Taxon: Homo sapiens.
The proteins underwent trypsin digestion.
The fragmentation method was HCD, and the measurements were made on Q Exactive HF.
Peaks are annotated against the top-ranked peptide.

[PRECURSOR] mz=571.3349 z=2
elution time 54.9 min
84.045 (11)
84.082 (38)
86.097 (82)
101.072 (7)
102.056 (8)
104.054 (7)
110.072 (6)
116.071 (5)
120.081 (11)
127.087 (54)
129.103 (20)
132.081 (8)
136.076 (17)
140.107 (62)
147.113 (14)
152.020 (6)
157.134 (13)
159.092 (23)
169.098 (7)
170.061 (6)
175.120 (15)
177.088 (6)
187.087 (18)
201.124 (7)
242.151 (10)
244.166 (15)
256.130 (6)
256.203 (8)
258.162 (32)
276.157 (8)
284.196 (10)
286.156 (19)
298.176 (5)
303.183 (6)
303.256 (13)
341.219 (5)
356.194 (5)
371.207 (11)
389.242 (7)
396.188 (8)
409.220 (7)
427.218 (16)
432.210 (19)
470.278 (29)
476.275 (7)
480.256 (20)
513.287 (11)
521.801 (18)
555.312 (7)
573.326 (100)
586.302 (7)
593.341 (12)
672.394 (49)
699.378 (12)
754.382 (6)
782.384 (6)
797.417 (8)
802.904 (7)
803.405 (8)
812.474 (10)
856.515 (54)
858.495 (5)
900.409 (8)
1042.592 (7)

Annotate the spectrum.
{"y5+": 573.33, "immonium L/I": 86.10, "y7+": 856.52, "y6+": 672.39, "immonium K-NH3": 84.08, "a2+": 258.16, "b3+": 470.28, "immonium W": 159.09, "y1-H2O+": 129.10, "b2+": 286.16, "y8++": 521.80, "int PSLE": 427.22, "y1+": 147.11, "y8-NH3++": 513.29, "immonium E-H2O": 84.05, "int WK(prop)": 371.21, "int K(prop)V": 284.20, "immonium E": 102.06, "int K(prop)V-CO": 256.20, "y2+": 276.16, "int SL": 201.12, "y5-H2O+": 555.31, "y4+": 476.28, "y3+": 389.24, "y8+": 1042.59, "int PSL": 298.18}

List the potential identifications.
VWK(prop)VPSLEK (confidence 0.90)

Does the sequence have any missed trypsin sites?
No.